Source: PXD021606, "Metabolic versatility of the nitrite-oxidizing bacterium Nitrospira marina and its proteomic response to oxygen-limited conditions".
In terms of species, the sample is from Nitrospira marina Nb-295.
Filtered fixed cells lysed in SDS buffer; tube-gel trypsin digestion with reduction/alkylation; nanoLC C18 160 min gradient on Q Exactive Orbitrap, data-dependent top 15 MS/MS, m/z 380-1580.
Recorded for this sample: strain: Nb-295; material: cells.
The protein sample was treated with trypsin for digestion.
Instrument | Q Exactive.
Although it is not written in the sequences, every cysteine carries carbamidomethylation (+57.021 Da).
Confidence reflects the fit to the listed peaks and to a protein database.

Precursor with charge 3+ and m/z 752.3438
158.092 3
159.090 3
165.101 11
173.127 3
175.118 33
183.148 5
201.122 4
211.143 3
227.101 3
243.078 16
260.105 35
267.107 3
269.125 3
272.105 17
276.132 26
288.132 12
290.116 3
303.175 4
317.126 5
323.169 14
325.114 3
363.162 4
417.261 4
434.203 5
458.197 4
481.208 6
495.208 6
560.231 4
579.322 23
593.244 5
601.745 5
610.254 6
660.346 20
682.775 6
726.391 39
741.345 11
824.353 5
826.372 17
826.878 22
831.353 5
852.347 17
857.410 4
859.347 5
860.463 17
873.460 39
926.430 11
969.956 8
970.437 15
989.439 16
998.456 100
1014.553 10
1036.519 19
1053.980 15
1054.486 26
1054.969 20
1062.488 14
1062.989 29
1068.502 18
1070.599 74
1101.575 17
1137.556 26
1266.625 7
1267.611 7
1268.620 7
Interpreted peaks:
175.118: y1
303.175: y2
579.322: y4
726.391: y5
873.460: y6
1036.519: y7
1137.556: y8
826.372: y12^2+
926.430: y14^2+
969.956: y15^2+
998.456: y16^2+
1062.488: y17^2+
260.105: b2
317.126: b3
852.347: b8
495.208: b9^2+
610.254: b11^2+
158.092: y1-NH3
1053.980: y17-NH3^2+
243.078: b2-NH3
601.745: b11-NH3^2+
682.775: b12-H2O^2+
824.353: a8
173.127: internal SL-CO
183.148: internal LP-CO
201.122: internal SL
211.143: internal LP
267.107: internal HE
826.878: y12^2+ isotope
1054.486: y17-NH3^2+ isotope
1062.989: y17^2+ isotope
Call: MQGSSLPEHETYFFYLQR and a sodium ion in place of a proton (+21.982 Da), position not fixed by the fragments
Conf.: 0.90
Other candidates: n/a